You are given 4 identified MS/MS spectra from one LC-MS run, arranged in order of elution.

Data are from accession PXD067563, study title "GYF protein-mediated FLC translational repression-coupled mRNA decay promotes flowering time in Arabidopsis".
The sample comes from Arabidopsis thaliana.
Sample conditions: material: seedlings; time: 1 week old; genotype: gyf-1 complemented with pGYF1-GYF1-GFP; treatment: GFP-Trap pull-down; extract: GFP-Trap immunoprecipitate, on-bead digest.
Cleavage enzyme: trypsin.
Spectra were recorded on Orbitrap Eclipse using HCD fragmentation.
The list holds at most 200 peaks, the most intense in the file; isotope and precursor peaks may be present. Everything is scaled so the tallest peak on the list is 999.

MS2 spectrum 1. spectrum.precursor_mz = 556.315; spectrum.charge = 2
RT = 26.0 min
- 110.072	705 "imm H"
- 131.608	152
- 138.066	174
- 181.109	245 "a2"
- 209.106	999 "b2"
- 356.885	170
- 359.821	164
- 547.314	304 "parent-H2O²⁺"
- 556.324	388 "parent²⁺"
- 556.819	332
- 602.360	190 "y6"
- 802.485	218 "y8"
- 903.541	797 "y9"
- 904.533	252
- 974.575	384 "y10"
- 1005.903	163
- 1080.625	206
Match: HATSLGGSIIR (90%)
Explained intensity: 72%
Neutral mass: 1110.615 Da

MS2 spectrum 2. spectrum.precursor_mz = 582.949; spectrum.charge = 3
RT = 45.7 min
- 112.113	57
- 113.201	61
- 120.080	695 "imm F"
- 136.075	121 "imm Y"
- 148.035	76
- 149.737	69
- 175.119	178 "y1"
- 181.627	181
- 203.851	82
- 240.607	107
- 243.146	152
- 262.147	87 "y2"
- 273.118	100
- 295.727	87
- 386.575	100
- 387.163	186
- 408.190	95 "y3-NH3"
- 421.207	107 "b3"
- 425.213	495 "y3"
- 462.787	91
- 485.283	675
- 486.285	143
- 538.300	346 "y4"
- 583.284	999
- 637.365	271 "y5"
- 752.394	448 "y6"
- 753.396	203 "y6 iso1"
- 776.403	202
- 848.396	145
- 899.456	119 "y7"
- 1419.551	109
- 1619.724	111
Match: KEYPDNTFDVIYSR (99%)
Explained intensity: 46%
Neutral mass: 1745.825 Da

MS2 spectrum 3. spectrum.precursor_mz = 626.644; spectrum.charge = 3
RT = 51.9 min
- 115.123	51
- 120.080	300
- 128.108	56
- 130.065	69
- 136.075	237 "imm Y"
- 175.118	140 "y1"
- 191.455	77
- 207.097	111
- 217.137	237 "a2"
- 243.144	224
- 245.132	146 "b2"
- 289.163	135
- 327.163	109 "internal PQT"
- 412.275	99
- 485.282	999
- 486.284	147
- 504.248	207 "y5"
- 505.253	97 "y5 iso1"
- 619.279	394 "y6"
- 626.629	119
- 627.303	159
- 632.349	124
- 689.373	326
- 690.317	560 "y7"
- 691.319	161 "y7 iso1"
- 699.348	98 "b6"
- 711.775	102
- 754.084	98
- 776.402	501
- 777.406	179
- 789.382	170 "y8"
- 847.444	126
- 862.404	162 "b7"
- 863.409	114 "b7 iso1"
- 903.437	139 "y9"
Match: MIQPQTYLNVADNSGAR (99%)
Explained intensity: 43%
Protein's organism: Arabidopsis thaliana
Neutral mass: 1876.910 Da

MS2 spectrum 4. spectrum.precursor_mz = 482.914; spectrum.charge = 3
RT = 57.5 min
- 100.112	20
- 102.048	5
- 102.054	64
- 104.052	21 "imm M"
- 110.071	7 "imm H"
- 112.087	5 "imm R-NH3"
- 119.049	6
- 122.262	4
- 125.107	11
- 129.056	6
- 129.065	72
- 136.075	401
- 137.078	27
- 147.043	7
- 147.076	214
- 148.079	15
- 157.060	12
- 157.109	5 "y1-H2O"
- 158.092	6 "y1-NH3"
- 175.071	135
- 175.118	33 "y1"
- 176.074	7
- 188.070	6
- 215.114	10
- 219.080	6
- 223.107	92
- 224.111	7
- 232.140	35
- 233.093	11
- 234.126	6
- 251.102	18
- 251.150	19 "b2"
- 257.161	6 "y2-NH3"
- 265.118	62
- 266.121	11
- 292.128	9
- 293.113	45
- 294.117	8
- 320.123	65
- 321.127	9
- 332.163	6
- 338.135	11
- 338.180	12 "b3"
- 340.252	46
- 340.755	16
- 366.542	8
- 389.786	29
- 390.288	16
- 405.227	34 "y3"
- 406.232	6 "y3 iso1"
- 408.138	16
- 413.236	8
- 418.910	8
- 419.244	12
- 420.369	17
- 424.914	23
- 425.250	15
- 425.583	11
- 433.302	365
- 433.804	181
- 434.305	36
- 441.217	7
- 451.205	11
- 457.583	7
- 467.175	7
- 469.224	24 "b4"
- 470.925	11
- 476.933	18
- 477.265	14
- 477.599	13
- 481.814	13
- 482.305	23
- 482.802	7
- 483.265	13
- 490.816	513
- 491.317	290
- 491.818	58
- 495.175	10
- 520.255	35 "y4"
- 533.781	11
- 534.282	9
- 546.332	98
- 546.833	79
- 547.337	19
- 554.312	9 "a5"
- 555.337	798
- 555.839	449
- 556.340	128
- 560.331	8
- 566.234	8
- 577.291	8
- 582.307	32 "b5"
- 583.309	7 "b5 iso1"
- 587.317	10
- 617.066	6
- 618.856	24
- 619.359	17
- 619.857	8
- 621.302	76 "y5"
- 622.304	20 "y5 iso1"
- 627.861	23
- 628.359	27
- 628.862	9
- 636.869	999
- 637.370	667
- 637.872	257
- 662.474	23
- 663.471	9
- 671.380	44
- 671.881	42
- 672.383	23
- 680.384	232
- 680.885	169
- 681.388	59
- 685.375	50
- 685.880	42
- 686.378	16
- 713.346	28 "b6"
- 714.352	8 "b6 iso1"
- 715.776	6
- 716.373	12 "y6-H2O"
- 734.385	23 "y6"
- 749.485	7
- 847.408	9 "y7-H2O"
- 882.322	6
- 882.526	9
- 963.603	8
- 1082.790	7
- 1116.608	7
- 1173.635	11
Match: LHSMIMLTDMVR (90%)
Explained intensity: 5%
Neutral mass: 1445.720 Da